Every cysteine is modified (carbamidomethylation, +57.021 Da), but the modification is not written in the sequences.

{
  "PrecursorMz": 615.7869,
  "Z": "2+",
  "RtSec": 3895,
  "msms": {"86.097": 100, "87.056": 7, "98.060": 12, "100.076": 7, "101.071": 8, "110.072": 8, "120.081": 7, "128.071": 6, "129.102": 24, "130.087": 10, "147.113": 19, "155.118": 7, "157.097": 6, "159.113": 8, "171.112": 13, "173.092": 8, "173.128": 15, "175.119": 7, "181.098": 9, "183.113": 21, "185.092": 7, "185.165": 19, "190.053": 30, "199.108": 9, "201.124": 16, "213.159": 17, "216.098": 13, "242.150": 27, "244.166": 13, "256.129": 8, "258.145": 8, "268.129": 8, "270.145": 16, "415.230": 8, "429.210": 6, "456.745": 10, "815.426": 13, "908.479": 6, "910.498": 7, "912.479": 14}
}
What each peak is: imm. L/I 86.097, y1 175.119, b1 190.053, int(PTA) 270.145, y8++ 456.745, y7 815.426, y8 912.479
Candidates:
1. [+42.0106]-M[+15.9949]EPPTAEELR: very likely
Modified residues: acetylation on the N-terminus and oxidation on M1; Chemical formula: C51H83N13O20S; Monoisotopic mass: 1229.5598 Da; Cleavages seen: 4 of 9; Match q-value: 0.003; Neutral mass: 1229.559 Da; Order not fixed by the main ion series: P4-L9

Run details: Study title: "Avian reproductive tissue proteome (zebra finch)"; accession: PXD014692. Sample: Taeniopygia guttata. The study characterises the germline-restricted chromosome (GRC) of the zebra finch and tests whether GRC-linked gene paralogs are translated. Testes from seven males and ovaries from two females were analysed by gel-fractionated shotgun proteomics, searching for peptides specific to GRC-linked versus autosomal paralogs. Proteolysis was carried out with trypsin. Fragmentation by HCD; spectra measured on Q Exactive.